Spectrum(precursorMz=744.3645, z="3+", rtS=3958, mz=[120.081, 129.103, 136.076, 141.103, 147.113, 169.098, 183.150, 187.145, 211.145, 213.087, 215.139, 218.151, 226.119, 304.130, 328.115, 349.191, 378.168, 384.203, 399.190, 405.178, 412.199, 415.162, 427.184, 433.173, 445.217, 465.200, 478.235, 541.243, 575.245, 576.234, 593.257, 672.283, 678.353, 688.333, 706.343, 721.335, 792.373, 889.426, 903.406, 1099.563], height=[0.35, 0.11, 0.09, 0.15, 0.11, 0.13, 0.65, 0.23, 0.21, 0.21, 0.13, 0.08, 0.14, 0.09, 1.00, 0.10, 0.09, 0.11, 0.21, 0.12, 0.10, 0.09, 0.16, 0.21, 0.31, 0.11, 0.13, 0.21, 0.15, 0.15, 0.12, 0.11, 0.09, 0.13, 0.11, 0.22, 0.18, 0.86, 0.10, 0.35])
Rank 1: QSSFE[Methyl]IPDDVPLPAGWEMAK
ID confidence: probable, 90%
Elemental formula: C101H151N23O32S | Mass error: +4.5 ppm | Intensity explained: 85% | Bonds covered: 10 of 19 | Protein match: Transcriptional coactivator YAP1 (YAP1, P46937) | Protein positions: 162-181 | Neutral mass: 2230.072 Da | Order taken from the database: Q1-E5, P7-V10, P11-L12, G15-W16
Fragment ions:
- 147.113: y(1) +K
- 218.151: y(2) +A
- 349.191: y(3) +M
- 478.235: y(4) +E
- 721.335: y(6) +GW
- 792.373: y(7) +A
- 889.426: y(8) +P
- 445.217: y(8)^2
- 1099.563: y(10) +PL
- 593.257: b(5)
- 706.343: b(6) +I
- 129.103: y(1)-H2O
- 433.173: b(4)-NH3
- 575.245: b(5)-H2O
- 576.234: b(5)-NH3
- 688.333: b(6)-H2O
- 141.103: internal PA-CO
- 169.098: internal PA
- 183.150: internal IP-CO
- 211.145: internal IP
- 213.087: internal PD
- 226.119: internal PAG
- 328.115: internal PDD
- 378.168: internal SFE[Methyl]
- 412.199: internal PAGW
- 427.184: internal PDDV
- 465.200: internal SSFE[Methyl]
- 541.243: internal PAGWE
- 672.283: internal PAGWEM
- 120.081: imm. F

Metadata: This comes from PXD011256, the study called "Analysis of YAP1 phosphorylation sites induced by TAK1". Species of origin: Homo sapiens. The peptides result from digestion with trypsin. Fragmentation was carried out by HCD, with LTQ Orbitrap Elite as the instrument.